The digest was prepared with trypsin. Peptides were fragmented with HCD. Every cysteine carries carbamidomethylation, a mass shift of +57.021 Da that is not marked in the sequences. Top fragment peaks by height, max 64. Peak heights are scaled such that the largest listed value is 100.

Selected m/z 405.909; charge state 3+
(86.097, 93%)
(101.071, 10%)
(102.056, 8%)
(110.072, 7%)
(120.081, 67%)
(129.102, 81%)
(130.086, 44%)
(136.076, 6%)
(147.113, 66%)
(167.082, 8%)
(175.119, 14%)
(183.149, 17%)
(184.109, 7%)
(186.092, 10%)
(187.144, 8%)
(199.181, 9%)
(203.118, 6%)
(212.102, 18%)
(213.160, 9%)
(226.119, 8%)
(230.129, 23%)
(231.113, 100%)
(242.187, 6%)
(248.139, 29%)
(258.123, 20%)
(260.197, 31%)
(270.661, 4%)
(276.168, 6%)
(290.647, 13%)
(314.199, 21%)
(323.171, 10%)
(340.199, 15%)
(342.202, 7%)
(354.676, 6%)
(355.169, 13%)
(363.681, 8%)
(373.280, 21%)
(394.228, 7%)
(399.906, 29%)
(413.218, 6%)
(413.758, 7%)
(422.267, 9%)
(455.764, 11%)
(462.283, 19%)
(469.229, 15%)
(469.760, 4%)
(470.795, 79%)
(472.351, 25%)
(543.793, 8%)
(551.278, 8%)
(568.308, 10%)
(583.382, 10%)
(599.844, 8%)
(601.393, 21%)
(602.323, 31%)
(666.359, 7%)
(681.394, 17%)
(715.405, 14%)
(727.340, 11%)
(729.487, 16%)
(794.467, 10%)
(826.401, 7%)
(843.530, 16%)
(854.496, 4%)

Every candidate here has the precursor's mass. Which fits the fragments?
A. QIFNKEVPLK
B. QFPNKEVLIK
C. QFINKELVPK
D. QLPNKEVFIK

Candidate B. Counting the matched b and y ions gives 2 for A, 10 for B, 2 for C and 2 for D.

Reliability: very strong
Fragment ions: immonium L/I = 86.097, a1 = 101.071, immonium E = 102.056, immonium F = 120.081, y1-H2O = 129.102, y1-NH3 = 130.086, y1 = 147.113, internal PN-CO = 184.109, y3++ = 187.144, internal PN = 212.102, internal VL = 213.160, y2-H2O = 242.187, a2 = 248.139, b2-H2O = 258.123, y2 = 260.197, y8+++ = 314.199, internal PNK = 340.199, internal EVL = 342.202, b6-H2O++ = 363.681, y3 = 373.280, p-H2O+++ = 399.906, b7-H2O++ = 413.218, y7-NH3++ = 413.758, y7++ = 422.267, y8-NH3++ = 462.283, b8-H2O++ = 469.760, y8++ = 470.795, y4 = 472.351, internal PNKEV = 568.308, y5-H2O = 583.382, y5 = 601.393, internal PNKEVL = 681.394, b6-NH3 = 727.340, y6 = 729.487, y7 = 843.530